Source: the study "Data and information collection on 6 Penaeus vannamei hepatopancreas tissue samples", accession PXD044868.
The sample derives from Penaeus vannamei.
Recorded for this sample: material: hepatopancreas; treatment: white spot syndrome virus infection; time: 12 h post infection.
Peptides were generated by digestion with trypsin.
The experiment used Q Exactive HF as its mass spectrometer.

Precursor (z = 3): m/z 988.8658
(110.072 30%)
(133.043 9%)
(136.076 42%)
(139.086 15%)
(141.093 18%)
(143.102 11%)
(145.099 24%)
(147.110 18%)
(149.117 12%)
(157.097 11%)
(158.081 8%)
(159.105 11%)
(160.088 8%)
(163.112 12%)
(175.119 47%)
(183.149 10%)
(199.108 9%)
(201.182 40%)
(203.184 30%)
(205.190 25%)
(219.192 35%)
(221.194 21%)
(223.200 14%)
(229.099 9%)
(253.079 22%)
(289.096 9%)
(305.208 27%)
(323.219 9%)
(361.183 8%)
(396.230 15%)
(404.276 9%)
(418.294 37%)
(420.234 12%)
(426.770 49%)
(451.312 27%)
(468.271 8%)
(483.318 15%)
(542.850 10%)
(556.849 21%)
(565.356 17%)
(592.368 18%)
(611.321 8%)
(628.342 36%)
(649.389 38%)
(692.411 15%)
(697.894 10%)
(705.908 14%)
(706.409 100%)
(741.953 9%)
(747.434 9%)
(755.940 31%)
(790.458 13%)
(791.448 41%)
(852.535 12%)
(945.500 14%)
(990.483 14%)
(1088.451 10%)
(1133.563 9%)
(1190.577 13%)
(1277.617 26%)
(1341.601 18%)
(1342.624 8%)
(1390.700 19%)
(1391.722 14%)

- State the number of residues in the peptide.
  It contains 22 residues.

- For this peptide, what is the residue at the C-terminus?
  Arginine, symbol R.

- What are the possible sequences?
  (+304.21)-K(+304.21)DLFANNVLSGGTTM(+15.99)YPGIADR (99%)

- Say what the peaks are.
  136.076  imm(Y)
175.119  y1+
361.183  y3+
426.770  b2++
483.318  b3++
556.849  b4++
592.368  b5++
611.321  y6-NH3+
628.342  y6+
649.389  b6++
697.894  b7-NH3++
706.409  b7++
747.434  b8-NH3++
755.940  b8++
852.535  b2+
1133.563  y11-CH4SO+
1190.577  y12-CH4SO+
1277.617  y13-CH4SO+
1341.601  y13+
1390.700  y14-CH4SO+